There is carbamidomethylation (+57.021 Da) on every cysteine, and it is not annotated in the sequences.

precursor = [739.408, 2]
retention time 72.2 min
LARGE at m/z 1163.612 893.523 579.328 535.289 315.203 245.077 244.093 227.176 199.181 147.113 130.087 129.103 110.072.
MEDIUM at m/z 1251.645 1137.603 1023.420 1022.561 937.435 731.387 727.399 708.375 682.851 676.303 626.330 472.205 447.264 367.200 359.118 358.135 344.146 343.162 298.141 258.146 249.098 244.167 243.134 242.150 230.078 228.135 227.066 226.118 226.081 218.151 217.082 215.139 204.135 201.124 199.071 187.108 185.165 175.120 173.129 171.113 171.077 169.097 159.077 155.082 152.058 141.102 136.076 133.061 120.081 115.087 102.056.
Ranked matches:
1. ILNDEPPRLDPAK 99%
Mods: none
Calculated monoisotopic mass: 1476.7936 Da
Protein match: Dual specificity mitogen-activated protein kinase kinase mek-1 (mek-1, Q21307)
Residues: 281-293
Species: Caenorhabditis elegans
Residues whose order the peaks leave open: P6-D10
Annotation: 147.113 -> y1+ +K, 218.151 -> y2+ +A, 315.203 -> y3+ +P, 893.523 -> y8+, 447.264 -> y8++, 1022.561 -> y9+ +E, 1137.603 -> y10+ +D, 1251.645 -> y11+ +N, 626.330 -> y11++, 227.176 -> b2+ +IL, 1163.612 -> b10+, 129.103 -> y1-H2O+, 130.087 -> y1-NH3+, 201.124 -> y2-NH3+, 199.181 -> a2+, 141.102 -> int PA-CO, 169.097 -> int PA, 217.082 -> int DE-CO, 227.066 -> int DE-H2O, 228.135 -> int LN, 230.078 -> int ND, 245.077 -> int DE, 343.162 -> int LND, 359.118 -> int NDE, 472.205 -> int LNDE, 579.328 -> int PPRLD, 102.056 -> immonium E

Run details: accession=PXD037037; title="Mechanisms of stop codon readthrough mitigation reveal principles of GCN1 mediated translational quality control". The study's record names Caenorhabditis elegans and Homo sapiens. Digestion protease: trypsin. MS instrument: Q Exactive HF | fragmentation: HCD.